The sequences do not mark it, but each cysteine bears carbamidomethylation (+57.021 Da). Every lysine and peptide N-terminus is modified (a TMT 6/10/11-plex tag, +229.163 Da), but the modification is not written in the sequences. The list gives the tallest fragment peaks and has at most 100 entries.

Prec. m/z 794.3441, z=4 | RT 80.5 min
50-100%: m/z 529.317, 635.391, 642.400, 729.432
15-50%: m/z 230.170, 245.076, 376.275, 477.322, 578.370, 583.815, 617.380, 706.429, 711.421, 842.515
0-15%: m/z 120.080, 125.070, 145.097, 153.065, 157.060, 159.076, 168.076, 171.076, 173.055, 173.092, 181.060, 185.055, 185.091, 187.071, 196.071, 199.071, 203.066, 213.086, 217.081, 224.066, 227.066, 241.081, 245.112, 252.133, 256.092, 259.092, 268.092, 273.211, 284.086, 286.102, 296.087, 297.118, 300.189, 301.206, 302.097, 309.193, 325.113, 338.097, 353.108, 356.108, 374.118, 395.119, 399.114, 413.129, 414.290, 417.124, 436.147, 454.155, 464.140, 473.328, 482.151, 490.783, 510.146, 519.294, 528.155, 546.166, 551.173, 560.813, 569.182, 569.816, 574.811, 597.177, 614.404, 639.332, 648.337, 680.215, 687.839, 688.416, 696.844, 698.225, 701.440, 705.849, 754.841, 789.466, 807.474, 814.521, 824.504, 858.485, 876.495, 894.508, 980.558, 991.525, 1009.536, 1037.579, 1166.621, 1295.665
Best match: ALDISLS(+79.97)S(+79.97)GEEDEGDEEDSTAGTTK
Assignment confidence: very strong, 98%
Modified residues: phosphorylation on S7 and phosphorylation on S8
Chemical formula: C117[13C]8H204N28[15N]2O61P2
Theoretical neutral mass: 3173.3468 Da
Intensity explained: 70%
Bond coverage: 13 of 24
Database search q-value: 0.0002
Protein match: pre-rRNA 2'-O-ribose RNA methyltransferase FTSJ3 (FTSJ3, Q8IY81)
Annotated peaks: y1 (376.275), y2 (477.322), y3 (578.370), y4 (635.391), y5 (706.429), y6 (807.474), y7 (894.508), b1 (301.206), b2 (414.290), b3 (529.317), b4 (642.400), b5 (729.432), b6 (842.515), y4-H2O (617.380), y4-H2O 2+ (309.193), y5-H2O (688.416), y6-H2O (789.466), y7-H2O (876.495), b5-H2O (711.421), b6-H2O (824.504), a1 (273.211), a4 (614.404), a5 (701.440), a6 (814.521), internal TA-CO (145.097), internal GT (159.076), internal GD (173.055), internal TA (173.092), internal DS-H2O (185.055), internal GE (187.071), internal DS (203.066), internal ED-CO (217.081), internal ED-H2O (227.066), internal EE-H2O (241.081), internal ED (245.076), internal EE (259.092), internal DEG-H2O (284.086), internal DEG (302.097), internal EED-H2O (356.108), internal EED (374.118), internal DEGD (417.124), whole tag (230.170)

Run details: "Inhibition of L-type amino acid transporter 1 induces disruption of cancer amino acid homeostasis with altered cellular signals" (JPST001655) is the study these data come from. Species of origin: Homo sapiens. Sample details: material: biliary tract cancer cells; strain: KKU-100; time: 15 min; extract: Fe(III)-IMAC phosphopeptide enrichment. Protease used: trypsin. Source instrument: Q Exactive.